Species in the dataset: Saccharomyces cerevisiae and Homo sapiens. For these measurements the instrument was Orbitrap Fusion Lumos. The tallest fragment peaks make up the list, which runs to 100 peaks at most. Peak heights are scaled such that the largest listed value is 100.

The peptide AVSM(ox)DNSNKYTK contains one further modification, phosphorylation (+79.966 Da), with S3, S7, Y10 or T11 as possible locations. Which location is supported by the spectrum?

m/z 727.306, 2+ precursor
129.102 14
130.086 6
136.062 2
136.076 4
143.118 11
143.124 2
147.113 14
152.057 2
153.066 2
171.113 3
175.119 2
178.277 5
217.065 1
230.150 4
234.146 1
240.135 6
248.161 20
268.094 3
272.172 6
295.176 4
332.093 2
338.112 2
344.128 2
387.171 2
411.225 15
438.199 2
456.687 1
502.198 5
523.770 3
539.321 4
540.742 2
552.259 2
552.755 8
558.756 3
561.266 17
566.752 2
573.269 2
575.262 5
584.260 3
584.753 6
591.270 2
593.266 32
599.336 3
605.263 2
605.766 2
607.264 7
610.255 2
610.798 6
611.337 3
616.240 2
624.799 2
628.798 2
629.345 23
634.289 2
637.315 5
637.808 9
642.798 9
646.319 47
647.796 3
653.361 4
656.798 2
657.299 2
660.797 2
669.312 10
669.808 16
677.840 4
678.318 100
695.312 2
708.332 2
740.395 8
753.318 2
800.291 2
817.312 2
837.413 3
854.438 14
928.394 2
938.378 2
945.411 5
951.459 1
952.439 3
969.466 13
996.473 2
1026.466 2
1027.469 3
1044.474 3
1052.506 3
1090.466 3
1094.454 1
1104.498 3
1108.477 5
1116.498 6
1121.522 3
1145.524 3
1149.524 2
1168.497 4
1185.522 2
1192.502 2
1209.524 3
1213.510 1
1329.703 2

The fragment evidence, y6 at 740.395, y7 at 854.438 and y8 at 969.466, agrees with S3 but not with S7. Supporting ion data: y3 at 411.225, y7 at 854.438 and y8 at 969.466. Fit: S3, not Y10. With the modification on S3 there is a fit to y2 at 248.161, y3 at 411.225 and y7 at 854.438; with it on T11 there is not. The position is S3, as in AVS(ph)M(ox)DNSNKYTK.

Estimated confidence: 99%
Peaks accounted for:
678.318 precursor-98^2+
593.266 y10-98^2+
248.161 y2
411.225 y3
147.113 y1
854.438 y7
129.102 y1-18
969.466 y8
143.118 a2
642.798 y11-98^2+
740.395 y6
130.086 y1-17
1116.498 y9
240.135 b3-98
1108.477 b10-98
945.411 b9-98
502.198 b5-98
539.321 y4
230.150 y2-18
136.076 immonium Y
653.361 y5
171.113 b2
1209.524 b11-98
1052.506 y9-64
952.439 y8-17
837.413 y7-17
558.756 y9^2+
695.312 precursor-64^2+
817.312 b8-98
387.171 b4-98
605.766 b11-98^2+ isotope
616.240 b6-98
1185.522 y10-98
338.112 b3
605.263 b11-98^2+
951.459 y8-18